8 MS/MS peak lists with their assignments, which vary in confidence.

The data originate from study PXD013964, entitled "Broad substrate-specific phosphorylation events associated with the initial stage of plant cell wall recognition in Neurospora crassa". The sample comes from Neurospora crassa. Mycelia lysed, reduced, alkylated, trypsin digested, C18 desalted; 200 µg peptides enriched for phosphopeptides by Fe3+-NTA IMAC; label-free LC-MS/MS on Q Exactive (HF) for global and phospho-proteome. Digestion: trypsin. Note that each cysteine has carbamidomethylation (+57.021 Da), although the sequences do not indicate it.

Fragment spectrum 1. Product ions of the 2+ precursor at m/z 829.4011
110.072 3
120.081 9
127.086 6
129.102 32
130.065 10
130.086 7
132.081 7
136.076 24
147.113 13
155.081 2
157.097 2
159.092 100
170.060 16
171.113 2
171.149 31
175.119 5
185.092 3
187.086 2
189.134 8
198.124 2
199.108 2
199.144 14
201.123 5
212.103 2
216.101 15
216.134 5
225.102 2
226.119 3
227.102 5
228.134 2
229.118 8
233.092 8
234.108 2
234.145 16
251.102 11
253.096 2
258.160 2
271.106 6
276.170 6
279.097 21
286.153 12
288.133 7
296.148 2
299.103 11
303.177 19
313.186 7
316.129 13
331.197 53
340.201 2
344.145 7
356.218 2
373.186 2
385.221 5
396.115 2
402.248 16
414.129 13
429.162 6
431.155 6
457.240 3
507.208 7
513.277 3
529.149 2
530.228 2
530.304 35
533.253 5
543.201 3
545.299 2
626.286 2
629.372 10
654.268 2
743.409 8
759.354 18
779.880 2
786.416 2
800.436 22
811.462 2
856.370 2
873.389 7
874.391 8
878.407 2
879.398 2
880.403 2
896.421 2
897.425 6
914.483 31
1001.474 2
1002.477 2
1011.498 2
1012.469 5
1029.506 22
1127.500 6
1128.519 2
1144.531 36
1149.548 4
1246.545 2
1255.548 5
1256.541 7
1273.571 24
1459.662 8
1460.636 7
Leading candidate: VVWEDDNGNVQVNR(me)
How sure: 0.90
Protein match: NADP-specific glutamate dehydrogenase (gdh, P00369); Precursor neutral mass: 1656.788 Da
Labelled peaks: 159.092: imm(W); 1144.531: y10; 530.304: y4; 171.149: a2; 914.483: y8; 1273.571: y11; 1029.506: y9; 800.436: y7; 303.177: y2; 402.248: y3; 199.144: b2; 316.129: WE internal; 286.153: y2-NH3; 629.372: y5; 1459.662: y12; 189.134: y1; 743.409: y6; 1256.541: b11; 288.133: WE-CO internal; 1127.500: y10-NH3; 431.155: WED internal; 1255.548: y11-H2O; 1012.469: y9-NH3; 385.221: b3; 513.277: y4-NH3; 228.134: VQ internal; 1011.498: y9-H2O

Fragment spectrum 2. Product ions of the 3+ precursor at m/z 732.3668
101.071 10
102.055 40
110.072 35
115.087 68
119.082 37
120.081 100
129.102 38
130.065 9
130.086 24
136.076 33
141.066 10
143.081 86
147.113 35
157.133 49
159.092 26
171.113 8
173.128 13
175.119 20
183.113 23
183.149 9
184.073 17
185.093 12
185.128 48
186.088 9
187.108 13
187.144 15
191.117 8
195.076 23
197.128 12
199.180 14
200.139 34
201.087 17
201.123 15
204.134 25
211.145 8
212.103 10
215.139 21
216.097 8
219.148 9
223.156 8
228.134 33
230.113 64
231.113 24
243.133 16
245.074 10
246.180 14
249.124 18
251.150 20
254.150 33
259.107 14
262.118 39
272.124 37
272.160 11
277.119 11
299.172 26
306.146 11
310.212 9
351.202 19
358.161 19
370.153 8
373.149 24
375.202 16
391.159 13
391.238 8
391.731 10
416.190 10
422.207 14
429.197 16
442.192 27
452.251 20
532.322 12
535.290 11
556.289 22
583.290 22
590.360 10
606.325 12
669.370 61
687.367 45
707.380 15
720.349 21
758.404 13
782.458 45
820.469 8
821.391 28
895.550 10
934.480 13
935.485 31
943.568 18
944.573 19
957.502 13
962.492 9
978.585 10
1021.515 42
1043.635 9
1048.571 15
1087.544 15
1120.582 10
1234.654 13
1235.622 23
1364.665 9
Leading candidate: AAEFNIALEDVSITHMTFGK at M+1
How sure: 0.90
Could also be: AAEFN(deam)IALEDVSITHMTFGK [0.10]
Protein match: Prohibitin (NCU08946, Q1K6R7); Precursor neutral mass: 2194.079 Da (M+1 peak)
Labelled peaks (best match): 120.081: imm(F); 143.081: b2; 115.087: a2; 1021.515: y9; 102.055: imm(E); 129.102: y1-H2O; 272.124: b3; 147.113: y1; 110.072: imm(H); 935.485: y8 isotope; 821.391: y7; 299.172: NIA internal; 204.134: y2; 373.149: EFN-H2O internal; 130.086: y1-NH3; 583.290: y5; 720.349: y6; 452.251: y4; 358.161: LED internal; 351.202: y3; 375.202: FNI internal; 429.197: ALED internal; 187.108: y2-NH3; 391.159: EFN internal; 934.480: y8; 306.146: TFG internal; 1120.582: y10; 1364.665: y12; 370.153: THM internal

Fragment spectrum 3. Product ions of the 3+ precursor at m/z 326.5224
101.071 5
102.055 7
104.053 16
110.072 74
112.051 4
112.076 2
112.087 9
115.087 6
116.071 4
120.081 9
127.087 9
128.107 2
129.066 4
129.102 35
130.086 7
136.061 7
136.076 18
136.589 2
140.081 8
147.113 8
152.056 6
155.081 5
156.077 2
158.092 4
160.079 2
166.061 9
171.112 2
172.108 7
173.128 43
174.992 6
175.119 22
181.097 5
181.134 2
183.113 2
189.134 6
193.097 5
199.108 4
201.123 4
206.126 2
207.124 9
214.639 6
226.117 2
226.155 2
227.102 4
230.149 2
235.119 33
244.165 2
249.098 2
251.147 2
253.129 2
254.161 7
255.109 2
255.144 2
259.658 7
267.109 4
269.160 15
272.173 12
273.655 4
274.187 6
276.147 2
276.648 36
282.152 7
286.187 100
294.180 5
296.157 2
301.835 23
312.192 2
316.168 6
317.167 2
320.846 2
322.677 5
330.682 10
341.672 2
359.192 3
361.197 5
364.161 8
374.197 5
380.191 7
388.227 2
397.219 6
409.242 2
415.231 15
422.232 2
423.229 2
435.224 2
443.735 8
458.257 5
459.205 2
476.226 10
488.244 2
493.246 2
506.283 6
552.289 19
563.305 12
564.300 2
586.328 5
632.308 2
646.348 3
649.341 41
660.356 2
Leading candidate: KSIPHE(me)PR
How sure: 0.70
Could also be: KSIPHEPR(me) [0.10]
Precursor neutral mass: 976.545 Da
Labelled peaks (best match): 110.072: imm(H); 649.341: y5; 276.648: y4 2+; 175.119: y1; 552.289: y4; 415.231: y3; 272.173: y2; 112.087: imm(R-NH3); 254.161: y2-H2O; 316.168: y5-H2O 2+; 397.219: y3-H2O; 199.108: b2-NH3; 158.092: y1-NH3; 273.655: b5-NH3 2+; 136.589: y2 2+; 409.242: b4-NH3; 312.192: b3-NH3; 255.144: y2-NH3; 320.846: p-NH3 3+

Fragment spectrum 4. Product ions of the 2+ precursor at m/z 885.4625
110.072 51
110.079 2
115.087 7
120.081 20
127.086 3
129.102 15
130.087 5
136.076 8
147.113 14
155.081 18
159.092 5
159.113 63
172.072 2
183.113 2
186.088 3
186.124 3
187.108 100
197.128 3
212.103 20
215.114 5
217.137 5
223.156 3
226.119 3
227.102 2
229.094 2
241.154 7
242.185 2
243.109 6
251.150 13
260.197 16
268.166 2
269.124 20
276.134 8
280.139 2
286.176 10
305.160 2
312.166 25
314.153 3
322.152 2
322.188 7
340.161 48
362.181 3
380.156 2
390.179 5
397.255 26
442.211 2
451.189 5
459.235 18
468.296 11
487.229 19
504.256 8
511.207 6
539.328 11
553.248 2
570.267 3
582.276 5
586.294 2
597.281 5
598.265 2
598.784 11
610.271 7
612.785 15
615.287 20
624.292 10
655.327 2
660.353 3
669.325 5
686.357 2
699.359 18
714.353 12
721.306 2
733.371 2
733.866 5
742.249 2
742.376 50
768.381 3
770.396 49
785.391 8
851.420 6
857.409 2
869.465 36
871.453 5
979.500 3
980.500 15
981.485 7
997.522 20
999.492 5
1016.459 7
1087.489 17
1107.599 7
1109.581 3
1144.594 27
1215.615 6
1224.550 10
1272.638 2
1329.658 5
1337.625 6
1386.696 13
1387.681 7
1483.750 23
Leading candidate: SVVPGGGAFQVACAAHLK at M+1
How sure: 0.99
Protein match: T-complex protein 1 subunit zeta (NCU09709, Q7S2R7); Precursor neutral mass: 1768.910 Da (M+1 peak)
Labelled peaks: 187.108: b2; 159.113: a2; 110.072: imm(H); 742.376: y15 2+; 770.396: y7; 340.161: PGGGA internal; 869.465: y8; 1144.594: y10; 397.255: y3; 1483.750: y15; 212.103: PGG internal; 120.081: imm(F); 269.124: PGGG internal; 997.522: y9; 487.229: PGGGAF internal; 699.359: y6; 155.081: PG internal; 260.197: y2; 129.102: y1-H2O; 980.500: y9-NH3; 147.113: y1; 251.150: HL internal; 1386.696: y14; 468.296: y4; 539.328: y5; 286.176: b3; 276.134: FQ internal; 322.188: AHL internal; 243.109: GGGA internal; 1215.615: y11; 130.087: y1-NH3; 1329.658: y13; 733.866: y15-NH3 2+; 127.086: PG-CO internal; 197.128: VP internal; 223.156: HL-CO internal; 186.088: GGA internal; 280.139: AAH internal; 268.166: b3-H2O; 1272.638: y12; 242.185: y2-H2O; 172.072: GGG internal

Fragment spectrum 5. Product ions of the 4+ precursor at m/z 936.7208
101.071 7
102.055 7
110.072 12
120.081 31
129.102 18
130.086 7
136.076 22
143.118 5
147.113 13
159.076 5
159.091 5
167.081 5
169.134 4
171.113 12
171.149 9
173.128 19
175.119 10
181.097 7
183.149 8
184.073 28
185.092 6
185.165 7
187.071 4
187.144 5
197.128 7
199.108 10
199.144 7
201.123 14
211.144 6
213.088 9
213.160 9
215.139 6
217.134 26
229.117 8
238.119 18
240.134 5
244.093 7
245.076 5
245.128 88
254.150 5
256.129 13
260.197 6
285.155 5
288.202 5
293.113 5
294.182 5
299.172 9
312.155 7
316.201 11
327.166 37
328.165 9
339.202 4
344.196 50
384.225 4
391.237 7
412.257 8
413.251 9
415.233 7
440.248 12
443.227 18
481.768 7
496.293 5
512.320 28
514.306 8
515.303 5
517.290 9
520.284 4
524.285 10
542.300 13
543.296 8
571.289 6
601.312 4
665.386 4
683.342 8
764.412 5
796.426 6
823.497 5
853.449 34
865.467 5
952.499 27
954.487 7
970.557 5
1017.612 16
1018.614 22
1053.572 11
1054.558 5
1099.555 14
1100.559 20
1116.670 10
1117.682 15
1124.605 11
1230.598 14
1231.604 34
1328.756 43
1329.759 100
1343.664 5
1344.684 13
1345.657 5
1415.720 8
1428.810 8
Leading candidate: KQGVVPLTFANEQDYDLIDAGDEVATVGLYEMLK at M+2
How sure: 0.75
Could also be: KQGVVPLTFAN(deam)EQDYDLIDAGDEVATVGLYEMLK at M+1 [0.10]
Protein match: Aconitate hydratase, mitochondrial (NCU04280, Q1K789); Precursor neutral mass: 3742.854 Da (M+2 peak)
Labelled peaks (best match): 853.449: y7; 120.081: b2-H2O 2+; 512.320: b5; 136.076: imm(Y); 1100.559: b20-H2O 2+; 129.102: y1-H2O; 147.113: y1; 1124.605: y10; 1053.572: y9; 413.251: b4; 683.342: y5; 412.257: b8 2+; 102.055: imm(E); 130.086: y1-NH3; 244.093: DAG internal; 391.237: y3; 101.071: imm(Q); 796.426: y6; 260.197: y2; 285.155: QGV internal; 240.134: b2-NH3; 823.497: b8; 384.225: QGVV internal; 520.284: y4

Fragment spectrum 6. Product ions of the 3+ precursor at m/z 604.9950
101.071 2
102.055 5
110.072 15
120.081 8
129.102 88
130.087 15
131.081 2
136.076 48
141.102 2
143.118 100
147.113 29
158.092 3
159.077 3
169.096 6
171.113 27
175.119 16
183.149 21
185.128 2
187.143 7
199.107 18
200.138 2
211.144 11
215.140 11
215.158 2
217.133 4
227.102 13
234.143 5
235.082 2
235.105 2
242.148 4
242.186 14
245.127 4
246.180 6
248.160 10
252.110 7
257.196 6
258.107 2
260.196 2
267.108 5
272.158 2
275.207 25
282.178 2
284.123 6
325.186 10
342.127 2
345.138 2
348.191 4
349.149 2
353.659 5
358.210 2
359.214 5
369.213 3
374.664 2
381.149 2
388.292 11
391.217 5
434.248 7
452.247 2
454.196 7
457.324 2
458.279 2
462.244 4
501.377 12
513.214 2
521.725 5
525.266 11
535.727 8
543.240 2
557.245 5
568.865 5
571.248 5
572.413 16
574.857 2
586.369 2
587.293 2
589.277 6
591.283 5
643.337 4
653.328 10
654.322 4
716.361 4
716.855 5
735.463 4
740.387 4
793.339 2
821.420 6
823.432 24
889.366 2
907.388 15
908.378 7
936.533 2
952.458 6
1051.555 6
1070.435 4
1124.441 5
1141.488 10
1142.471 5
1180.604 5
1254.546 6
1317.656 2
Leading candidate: AVPLNHEDSNYALLKK at M+1
How sure: 0.98
Protein match: 6-phosphogluconolactonase (ppm-1, Q7RYP0); Precursor neutral mass: 1811.963 Da (M+1 peak)
Labelled peaks: 143.118: a2; 129.102: y1-H2O; 136.076: imm(Y); 147.113: y1; 171.113: b2; 275.207: y2; 572.413: y5; 110.072: imm(H); 130.087: y1-NH3; 501.377: y4; 388.292: y3; 325.186: PLN internal; 257.196: y2-H2O; 821.420: y14 2+; 102.055: imm(E); 591.283: PLNHE internal; 1180.604: y10; 735.463: y6; 462.244: PLNH internal; 348.191: YAL internal; 716.361: y12 2+; 936.533: y8; 349.149: NYA internal; 1317.656: y11; 381.149: NHE internal

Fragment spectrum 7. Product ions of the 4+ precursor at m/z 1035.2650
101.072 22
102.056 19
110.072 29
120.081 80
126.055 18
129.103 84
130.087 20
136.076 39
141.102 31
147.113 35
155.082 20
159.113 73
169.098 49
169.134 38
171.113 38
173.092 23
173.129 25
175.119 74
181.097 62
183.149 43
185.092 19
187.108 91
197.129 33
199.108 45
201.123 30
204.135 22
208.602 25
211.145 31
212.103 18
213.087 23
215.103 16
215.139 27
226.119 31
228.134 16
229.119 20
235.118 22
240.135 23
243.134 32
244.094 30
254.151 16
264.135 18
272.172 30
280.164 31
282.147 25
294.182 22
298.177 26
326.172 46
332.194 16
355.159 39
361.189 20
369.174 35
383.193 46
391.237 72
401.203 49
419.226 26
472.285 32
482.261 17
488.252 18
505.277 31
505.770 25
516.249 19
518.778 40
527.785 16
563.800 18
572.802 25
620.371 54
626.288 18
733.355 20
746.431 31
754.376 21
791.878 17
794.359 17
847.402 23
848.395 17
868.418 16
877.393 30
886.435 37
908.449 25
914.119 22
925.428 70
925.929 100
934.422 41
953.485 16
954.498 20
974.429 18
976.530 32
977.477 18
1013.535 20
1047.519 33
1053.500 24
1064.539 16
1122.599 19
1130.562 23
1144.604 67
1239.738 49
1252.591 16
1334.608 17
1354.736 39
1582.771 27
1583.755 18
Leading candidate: IPGVDFSTS(ph)PVATPTVATGAQTDFKVDPLPATEGALNPFK at M+1
How sure: 0.50
Could also be: IPGVDFS(ph)TSPVATPTVATGAQTDFKVDPLPATEGALNPFK at M+1 [0.15]; IPGVDFST(ph)SPVATPTVATGAQTDFKVDPLPATEGALNPFK at M+1 [0.10]
Precursor neutral mass: 4137.031 Da (M+1 peak)
Labelled peaks (best match): 129.103: y1-H2O; 120.081: imm(F); 391.237: y3; 1144.604: y11; 183.149: a2; 1354.736: y13; 886.435: b9-H3PO4; 147.113: y1; 746.431: y7; 211.145: b2; 505.277: y4; 572.802: y11 2+; 294.182: y2; 101.072: imm(Q); 130.087: y1-NH3; 102.056: imm(E); 488.252: y4-NH3; 563.800: y11-H2O 2+; 1334.608: b13-H2O; 482.261: b5

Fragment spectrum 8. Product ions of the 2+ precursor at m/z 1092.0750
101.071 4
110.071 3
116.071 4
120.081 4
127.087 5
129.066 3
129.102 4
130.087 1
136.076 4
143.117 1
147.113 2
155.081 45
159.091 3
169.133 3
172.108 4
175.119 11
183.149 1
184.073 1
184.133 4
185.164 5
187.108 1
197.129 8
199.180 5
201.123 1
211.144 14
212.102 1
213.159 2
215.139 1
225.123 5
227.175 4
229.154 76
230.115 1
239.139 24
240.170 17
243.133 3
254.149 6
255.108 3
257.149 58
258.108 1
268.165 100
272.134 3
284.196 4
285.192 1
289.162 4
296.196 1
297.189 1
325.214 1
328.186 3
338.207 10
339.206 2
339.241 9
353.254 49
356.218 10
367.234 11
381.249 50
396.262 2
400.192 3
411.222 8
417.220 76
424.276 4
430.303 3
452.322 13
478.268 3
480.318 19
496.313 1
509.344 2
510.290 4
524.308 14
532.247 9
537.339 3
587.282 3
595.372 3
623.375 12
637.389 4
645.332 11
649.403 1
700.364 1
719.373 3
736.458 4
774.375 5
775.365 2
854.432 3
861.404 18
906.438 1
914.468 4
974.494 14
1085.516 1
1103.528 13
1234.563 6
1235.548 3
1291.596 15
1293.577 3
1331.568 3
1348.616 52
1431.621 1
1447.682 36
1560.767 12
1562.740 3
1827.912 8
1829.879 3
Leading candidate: E(me)IVPGLIVGGMELSEIDGANR
How sure: 0.90
Protein match: Thiamine thiazole synthase (NCU06110, Q1K6I4); Precursor neutral mass: 2182.135 Da
Labelled peaks: 268.165: PGL internal; 417.220: y4; 229.154: a2; 257.149: b2; 1348.616: y13; 381.249: PGLI internal; 155.081: PG internal; 1447.682: y14; 239.139: b2-H2O; 480.318: PGLIV internal; 861.404: y8; 1291.596: y12; 974.494: y9; 1103.528: y10; 1560.767: y15; 623.375: b6; 645.332: y6; 175.119: y1; 367.234: IVPG internal; 356.218: b3; 338.207: b3-H2O; 532.247: y5; 1827.912: y18; 197.129: VP internal; 254.149: VPG internal; 1234.563: y11; 774.375: y7; 199.180: LI-CO internal; 185.164: IV-CO internal; 225.123: EL-H2O internal; 127.087: PG-CO internal; 914.468: y18 2+; 116.071: a1; 289.162: y2; 510.290: b5; 284.196: GLI internal; 736.458: b7; 227.175: LI internal; 101.071: GA-CO internal; 243.133: EL internal; 537.339: PGLIVG internal; 169.133: VP-CO internal; 400.192: y4-NH3; 129.066: GA internal; 272.134: y2-NH3; 213.159: IV internal; 215.139: EL-CO internal; 1085.516: y10-H2O; 201.123: LS internal